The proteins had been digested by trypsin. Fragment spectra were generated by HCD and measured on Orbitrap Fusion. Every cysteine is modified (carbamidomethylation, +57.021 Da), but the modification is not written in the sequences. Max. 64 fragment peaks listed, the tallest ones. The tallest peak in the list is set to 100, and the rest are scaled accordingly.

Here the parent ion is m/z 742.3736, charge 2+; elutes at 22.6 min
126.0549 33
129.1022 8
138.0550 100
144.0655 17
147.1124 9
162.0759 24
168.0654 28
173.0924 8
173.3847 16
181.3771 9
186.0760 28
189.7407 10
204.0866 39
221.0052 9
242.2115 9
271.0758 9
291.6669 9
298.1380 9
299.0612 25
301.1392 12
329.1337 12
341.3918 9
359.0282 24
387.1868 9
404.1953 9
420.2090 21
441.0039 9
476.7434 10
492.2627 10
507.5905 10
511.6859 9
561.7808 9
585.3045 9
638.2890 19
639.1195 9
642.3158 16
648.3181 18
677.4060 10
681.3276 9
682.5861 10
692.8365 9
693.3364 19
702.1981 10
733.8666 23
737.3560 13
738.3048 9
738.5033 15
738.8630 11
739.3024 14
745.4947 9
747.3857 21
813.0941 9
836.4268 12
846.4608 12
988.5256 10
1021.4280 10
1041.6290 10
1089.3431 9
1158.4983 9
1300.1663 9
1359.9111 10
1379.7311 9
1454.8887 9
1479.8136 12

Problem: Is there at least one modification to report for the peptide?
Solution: No modification to report.

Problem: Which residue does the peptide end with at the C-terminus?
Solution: Lysine, symbol K.

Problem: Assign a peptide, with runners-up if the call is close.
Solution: VTDANHVVVEGTDK
Est. probability: 99%
Runners-up: none

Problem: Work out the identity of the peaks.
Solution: 733.8666 [precursor-NH3++], 420.2090 [y4+], 747.3857 [y7+], 638.2890 [b6+], 648.3181 [y6+], 642.3158 [y12++], 737.3560 [b7+], 836.4268 [b8+], 846.4608 [y8+], 492.2627 [y9++], 692.8365 [y13++], 387.1868 [b4+], 298.1380 [b3-H2O+], 147.1124 [y1+], 129.1022 [y1-H2O+]

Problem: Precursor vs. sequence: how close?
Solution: The m/z calculates to 742.3730, so the error is +0.8 ppm.

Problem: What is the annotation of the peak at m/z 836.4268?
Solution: m/z 836.4268 = b8+; the first 8 residues (VTDANHVV), charge 1+.

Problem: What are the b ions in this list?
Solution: b4, b6, b7 and b8.